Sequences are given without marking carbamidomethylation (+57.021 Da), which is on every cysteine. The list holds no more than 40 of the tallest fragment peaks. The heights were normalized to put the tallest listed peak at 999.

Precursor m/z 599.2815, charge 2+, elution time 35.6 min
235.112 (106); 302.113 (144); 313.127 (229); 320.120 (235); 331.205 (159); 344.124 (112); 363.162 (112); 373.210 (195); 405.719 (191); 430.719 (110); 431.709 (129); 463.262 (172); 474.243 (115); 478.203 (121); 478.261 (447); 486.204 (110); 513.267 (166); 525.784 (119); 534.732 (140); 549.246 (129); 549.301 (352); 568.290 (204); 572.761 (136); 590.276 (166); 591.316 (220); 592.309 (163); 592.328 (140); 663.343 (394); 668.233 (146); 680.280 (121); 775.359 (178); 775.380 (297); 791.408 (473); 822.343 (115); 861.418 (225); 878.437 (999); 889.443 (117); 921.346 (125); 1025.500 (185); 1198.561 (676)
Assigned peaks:
478.261: y(4)
549.301: y(5) +A
663.343: y(6) +N
791.408: y(7) +Q
878.437: y(8) +S
1025.500: y(9) +F
320.120: b(3) +GDF
861.418: y(8)-NH3
430.719: y(8)-H2O++
302.113: b(3)-H2O
590.276: parent-H2O++
363.162: FSQ internal
Candidate peptides:
#1 GDFSQNAFSPK - high, 99%
Formula: C53H76N14O18; Theoretical neutral mass: 1196.5462 Da; Precursor error: +1.9 ppm; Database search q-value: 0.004; Species: Flavobacterium johnsoniae; Measured neutral mass: 1196.548 Da

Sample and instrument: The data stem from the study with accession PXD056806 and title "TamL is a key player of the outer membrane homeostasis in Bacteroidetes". The sample was prepared from Flavobacterium johnsoniae. Experimental condition: medium: CYE medium. enzyme=trypsin. Measurements were performed with timsTOF Pro as the instrument.